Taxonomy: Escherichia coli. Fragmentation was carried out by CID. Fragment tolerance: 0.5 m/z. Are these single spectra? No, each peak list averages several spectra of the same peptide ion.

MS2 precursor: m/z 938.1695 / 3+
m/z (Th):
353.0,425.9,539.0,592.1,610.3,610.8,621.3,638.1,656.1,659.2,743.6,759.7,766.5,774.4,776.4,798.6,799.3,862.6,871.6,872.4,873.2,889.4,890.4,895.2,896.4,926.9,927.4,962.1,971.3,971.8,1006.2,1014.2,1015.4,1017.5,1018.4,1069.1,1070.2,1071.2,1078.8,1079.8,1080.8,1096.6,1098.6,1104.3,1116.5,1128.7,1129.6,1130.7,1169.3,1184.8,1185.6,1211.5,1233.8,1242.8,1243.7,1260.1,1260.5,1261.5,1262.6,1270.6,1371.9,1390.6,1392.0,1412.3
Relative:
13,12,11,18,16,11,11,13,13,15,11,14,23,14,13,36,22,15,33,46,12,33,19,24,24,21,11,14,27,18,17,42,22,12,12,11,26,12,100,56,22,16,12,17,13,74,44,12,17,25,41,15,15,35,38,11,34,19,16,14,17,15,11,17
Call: EAKDLVESAPAALKEGVSKDDAEALKK [confident, 99%]
Calculated mass: 2811.4866 Da
Backbone bonds with an ion: 13 of 26
Protein: Large ribosomal subunit protein bL12 (rplL, P0A7K2)
Position in protein: 83-109
Species: Escherichia coli
Identified fragments: 592.1 [b12^2 or y17^3]; 659.2 [y6]; 759.7 [y14^2]; 774.4 [y7]; 871.6 [y25^3]; 872.4 [b8]; 889.4 [y8]; 890.4 [y8 M+1]; 971.3 [y19^2]; 1014.2 [y20^2]; 1017.5 [y9]; 1078.8 [y21^2]; 1104.3 [b22-H2O^2 or y10]; 1128.7 [y22^2]; 1185.6 [y23^2]; 1242.8 [y24^2]; 1260.5 [y12]; 1261.5 [y12 M+1]